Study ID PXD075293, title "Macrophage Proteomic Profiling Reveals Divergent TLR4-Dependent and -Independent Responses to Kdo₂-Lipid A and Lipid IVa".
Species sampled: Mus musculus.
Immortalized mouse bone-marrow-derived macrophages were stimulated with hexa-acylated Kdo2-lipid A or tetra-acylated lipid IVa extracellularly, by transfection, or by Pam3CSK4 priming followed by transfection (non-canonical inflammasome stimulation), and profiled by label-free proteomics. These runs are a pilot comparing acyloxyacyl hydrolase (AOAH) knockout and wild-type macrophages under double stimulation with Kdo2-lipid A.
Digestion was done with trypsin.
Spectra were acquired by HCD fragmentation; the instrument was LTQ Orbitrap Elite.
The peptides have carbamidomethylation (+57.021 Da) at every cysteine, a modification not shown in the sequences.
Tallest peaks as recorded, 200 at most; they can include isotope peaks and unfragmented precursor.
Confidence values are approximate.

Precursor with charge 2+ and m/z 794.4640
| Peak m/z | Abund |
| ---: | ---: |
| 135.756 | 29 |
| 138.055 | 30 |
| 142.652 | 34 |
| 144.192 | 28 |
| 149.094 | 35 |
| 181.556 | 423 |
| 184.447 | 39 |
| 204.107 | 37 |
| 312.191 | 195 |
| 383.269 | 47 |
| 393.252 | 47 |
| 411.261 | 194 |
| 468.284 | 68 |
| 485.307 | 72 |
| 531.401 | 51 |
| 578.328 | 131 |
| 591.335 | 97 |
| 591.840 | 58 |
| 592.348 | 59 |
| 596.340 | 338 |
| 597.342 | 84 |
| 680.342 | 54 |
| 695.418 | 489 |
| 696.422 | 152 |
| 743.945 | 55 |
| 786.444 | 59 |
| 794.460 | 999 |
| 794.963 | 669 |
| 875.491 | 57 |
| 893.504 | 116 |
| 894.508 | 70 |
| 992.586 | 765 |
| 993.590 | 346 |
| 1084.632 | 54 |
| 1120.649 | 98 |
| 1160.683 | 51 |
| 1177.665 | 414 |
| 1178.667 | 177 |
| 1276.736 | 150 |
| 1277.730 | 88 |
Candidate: TPIVGQPSIPGGPVRL
ID confidence: highly likely
Modified residues: none | Theoretical neutral mass: 1586.9144 Da | Matched intensity: 83% | Cleavages seen: 6 of 15 | Measured neutral mass: 1586.913 Da | Stretches of unproven order: P2-I3, P7-I9, P10-L16
Ion assignments: 312.19 = b3+ | 393.25 = b4-H2O+ | 411.26 = b4+ | 468.28 = b5+ | 578.33 = b6-H2O+ | 592.35 = internal-PIVGQP | 596.34 = b6+ | 597.34 = b6+ isotope | 695.42 = y7+ | 696.42 = y7+ isotope | 743.95 = y15++ | 794.46 = precursor++ | 794.96 = precursor++ isotope | 875.49 = b9-H2O+ | 893.50 = b9+ | 894.51 = b9+ isotope | 992.59 = y10+ | 993.59 = y10+ isotope | 1120.65 = y11+ | 1177.67 = y12+ | 1178.67 = y12+ isotope | 1276.74 = y13+ | 1277.73 = y13+ isotope